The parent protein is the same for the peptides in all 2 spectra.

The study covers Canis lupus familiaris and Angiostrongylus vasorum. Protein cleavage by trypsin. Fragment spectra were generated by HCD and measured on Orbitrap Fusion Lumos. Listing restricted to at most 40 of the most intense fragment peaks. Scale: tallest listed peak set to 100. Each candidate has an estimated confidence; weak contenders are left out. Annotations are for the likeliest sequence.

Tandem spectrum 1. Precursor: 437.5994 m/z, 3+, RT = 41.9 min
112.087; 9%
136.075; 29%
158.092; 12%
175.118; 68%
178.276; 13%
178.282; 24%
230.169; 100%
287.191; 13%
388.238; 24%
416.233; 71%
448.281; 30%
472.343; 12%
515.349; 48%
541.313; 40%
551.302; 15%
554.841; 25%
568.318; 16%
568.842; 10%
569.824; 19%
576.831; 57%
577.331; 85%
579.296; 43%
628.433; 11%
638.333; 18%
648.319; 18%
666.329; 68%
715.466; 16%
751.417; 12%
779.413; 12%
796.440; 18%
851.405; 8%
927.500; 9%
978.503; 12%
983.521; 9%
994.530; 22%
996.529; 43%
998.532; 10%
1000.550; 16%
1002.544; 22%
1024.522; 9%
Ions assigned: y1 175.118; y5++ 448.281; b1 287.191; b2 416.233; b3 579.296; b4 666.329; b5 779.413; b6++ 568.842; y1-NH3 158.092; y2-NH3 515.349; y3-NH3 628.433; y4-NH3 715.466; b4-H2O 648.319; a2 388.238; a3 551.302; a4 638.333; a5 751.417; imm R-NH3 112.087; imm Y 136.075; intact tag 230.169
Top hit: (tmt)-GEYSIK(tmt)R
Probability: 0.98
Other candidates: nothing close

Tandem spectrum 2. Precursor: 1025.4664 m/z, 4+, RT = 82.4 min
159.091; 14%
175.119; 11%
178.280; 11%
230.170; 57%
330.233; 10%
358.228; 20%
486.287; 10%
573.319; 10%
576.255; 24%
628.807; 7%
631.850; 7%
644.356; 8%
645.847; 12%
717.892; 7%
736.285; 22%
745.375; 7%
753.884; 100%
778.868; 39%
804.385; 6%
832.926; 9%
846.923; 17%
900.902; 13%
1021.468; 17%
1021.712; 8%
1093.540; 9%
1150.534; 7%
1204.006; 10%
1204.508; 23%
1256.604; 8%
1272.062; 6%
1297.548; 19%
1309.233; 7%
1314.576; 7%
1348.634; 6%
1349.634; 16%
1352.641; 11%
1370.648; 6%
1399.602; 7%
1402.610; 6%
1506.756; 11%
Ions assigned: y1 175.119; y5 576.255; y6 736.285; y7 1093.540; y8 1256.604; y8++ 628.807; y9 1370.648; y10++ 778.868; y12++ 900.902; y17++ 1204.006; b1 358.228; b2 486.287; b3 573.319; b4 644.356; b5 804.385; b7++ 645.847; b9 1506.756; b9++ 753.884; b10++ 846.923; b17++ 1272.062; y9-H2O 1352.641; b9-NH3++ 745.375; a1 330.233; imm W 159.091; intact tag 230.170; y17++ 13C 1204.508
Top hit: (tmt)-QQSAC(cam)K(tmt)ETDWPFC(cam)SDEDWNYK(tmt)C(cam)PSGC(cam)R
Probability: 0.99
Other candidates: nothing close

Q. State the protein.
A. Fibrinogen alpha chain (FGA, A0A8I3NBI4, Canis lupus).

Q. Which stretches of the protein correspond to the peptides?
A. QQSACKETDWPFCSDEDWNYKCPSGCR (43-69), GEYSIKR (656-662).

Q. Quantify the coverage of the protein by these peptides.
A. They cover 34 of 907 residues (4%).